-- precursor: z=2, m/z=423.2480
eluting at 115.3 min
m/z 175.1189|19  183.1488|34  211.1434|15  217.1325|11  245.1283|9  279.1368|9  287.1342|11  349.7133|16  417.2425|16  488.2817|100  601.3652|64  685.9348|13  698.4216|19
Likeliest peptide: FPIAIER
Reliability: 40%
Runners-up: FPIALER (prob. 40%); FPLALER (prob. 15%)
Leucine and isoleucine cannot be told apart here.
Observed mass: 844.481 Da
Peak assignments under the best match: {"y4": 488.2817, "y5": 601.3652, "PI-CO internal": 183.1488, "y1": 175.1189, "y6": 698.4216, "y6++": 349.7133, "y3": 417.2425, "PI internal": 211.1434, "a2": 217.1325, "y2-NH3": 287.1342, "b2": 245.1283}

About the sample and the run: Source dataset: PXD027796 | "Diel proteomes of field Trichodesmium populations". The sample: organism: Trichodesmium; material: colonies of mixed morphology; setting: open ocean surface, subtropical Atlantic; extract: SDS protein extract, tryptic digest. Proteolysis: trypsin. The data come from Q Exactive HF.